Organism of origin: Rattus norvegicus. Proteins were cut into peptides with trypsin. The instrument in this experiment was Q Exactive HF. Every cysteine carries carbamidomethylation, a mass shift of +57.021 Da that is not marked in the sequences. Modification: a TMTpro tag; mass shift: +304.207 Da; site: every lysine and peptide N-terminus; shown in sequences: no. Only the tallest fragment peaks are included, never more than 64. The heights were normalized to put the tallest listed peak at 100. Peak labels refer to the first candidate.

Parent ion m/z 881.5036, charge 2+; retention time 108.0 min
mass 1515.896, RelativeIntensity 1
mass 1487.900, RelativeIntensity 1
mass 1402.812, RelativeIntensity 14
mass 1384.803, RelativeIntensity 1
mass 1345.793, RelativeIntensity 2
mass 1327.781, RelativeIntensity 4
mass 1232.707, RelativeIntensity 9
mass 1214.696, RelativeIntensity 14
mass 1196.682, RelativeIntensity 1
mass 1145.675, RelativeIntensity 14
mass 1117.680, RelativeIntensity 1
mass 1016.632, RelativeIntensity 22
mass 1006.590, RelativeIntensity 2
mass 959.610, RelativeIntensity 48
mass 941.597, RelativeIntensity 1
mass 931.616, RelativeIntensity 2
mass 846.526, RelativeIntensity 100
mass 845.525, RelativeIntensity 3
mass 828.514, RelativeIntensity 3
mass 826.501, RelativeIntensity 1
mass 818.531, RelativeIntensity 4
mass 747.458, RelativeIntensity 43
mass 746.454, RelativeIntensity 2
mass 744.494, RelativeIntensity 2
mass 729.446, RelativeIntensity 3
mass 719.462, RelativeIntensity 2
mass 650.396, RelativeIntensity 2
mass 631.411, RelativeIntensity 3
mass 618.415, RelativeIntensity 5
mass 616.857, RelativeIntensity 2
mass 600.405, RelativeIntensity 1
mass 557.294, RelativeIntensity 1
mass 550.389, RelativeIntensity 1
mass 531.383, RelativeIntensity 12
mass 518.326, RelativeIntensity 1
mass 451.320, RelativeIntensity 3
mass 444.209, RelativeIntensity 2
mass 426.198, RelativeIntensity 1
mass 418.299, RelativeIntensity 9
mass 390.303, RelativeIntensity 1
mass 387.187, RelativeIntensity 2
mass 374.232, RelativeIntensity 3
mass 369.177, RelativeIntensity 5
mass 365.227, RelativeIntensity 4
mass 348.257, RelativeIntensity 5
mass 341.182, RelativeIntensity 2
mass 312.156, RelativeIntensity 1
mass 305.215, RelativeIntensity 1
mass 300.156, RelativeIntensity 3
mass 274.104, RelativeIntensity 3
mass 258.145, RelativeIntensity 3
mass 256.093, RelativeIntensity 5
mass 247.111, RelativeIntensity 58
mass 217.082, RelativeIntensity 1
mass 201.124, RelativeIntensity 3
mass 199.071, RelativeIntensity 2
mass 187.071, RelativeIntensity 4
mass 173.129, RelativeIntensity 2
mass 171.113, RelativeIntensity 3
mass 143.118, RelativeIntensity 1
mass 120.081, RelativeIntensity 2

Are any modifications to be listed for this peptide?
No, there is none to report.

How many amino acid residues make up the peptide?
Residue count: 14.

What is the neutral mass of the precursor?
That works out to 1760.993 Da: (m/z − 1.00728) × 2.

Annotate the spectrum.
143.12  internal IG-CO
171.11  internal IG
173.13  internal IS-CO
187.07  internal GE
199.07  internal SE-H2O
201.12  internal IS
217.08  internal SE
247.11  y2
256.09  internal GES-H2O
258.15  internal SLG
274.10  internal GES
300.16  internal IGE
305.22  tag ion
387.19  internal IGES
390.30  a1
418.30  b1
531.38  b2
600.41  b3-H2O
618.42  b3
719.46  a4
729.45  b4-H2O
747.46  b4
818.53  a5
828.51  b5-H2O
846.53  b5
931.62  a6
941.60  b6-H2O
959.61  b6
1016.63  b7
1117.68  a8
1145.68  b8
1214.70  b9-H2O
1232.71  b9
1327.78  b10-H2O
1345.79  b10
1384.80  b11-H2O
1402.81  b11
1487.90  a12
1515.90  b12

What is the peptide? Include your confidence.
LISEVIGESLGIPM
Est. probability: 0.99

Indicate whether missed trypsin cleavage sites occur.
None present.

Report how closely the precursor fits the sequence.
The mass error is +0.4 ppm, as the calculated m/z is 881.5032.